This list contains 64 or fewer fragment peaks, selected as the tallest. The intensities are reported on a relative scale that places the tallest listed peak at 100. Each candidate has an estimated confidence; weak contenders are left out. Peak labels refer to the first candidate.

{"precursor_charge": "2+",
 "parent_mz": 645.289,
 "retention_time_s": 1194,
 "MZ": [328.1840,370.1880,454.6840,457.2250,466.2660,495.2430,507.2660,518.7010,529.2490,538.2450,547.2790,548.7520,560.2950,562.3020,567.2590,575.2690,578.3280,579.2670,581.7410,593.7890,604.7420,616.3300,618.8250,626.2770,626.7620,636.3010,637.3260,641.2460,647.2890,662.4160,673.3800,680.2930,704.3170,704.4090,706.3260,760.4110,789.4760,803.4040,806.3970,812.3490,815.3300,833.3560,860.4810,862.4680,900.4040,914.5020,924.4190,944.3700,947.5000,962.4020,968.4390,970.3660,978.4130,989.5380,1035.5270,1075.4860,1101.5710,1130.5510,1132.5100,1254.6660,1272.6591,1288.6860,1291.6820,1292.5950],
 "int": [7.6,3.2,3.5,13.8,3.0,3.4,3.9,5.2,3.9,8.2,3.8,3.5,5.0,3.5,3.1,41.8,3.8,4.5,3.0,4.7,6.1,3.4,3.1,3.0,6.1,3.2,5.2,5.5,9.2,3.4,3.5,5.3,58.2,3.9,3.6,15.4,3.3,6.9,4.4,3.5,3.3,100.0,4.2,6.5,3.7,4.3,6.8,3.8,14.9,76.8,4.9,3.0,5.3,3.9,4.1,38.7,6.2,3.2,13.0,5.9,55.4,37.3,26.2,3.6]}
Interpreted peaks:
m/z 647.2890: y5
m/z 704.3170: y6 +G
m/z 833.3560: y7 +E
m/z 962.4020: y8 +E
m/z 1075.4860: y9 +L
m/z 538.2450: y9++
m/z 328.1840: b3 +DVL
m/z 457.2250: b4 +E
m/z 579.2670: y10-NH3++
Candidates:
1) DVLEEGDEVER, probability 99%
Formula: C52H84N14O24
Calculated mass: 1288.5783 Da
Cleavages seen: 5 of 10
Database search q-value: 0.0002
From protein: Bicarbonate transporter-like transmembrane domain-containing protein (PDIGIT_LOCUS4065, A0A9W4U7U7)
Species: Periconia digitata
Order taken from the database: D1-V2, D7-R11

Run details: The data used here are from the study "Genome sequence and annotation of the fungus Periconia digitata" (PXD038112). The origin of the sample is Periconia digitata. The sample: strain: Y3 (CNCM I-4278); material: mycelium. Protein digestion was performed with trypsin. Instrument = timsTOF Pro.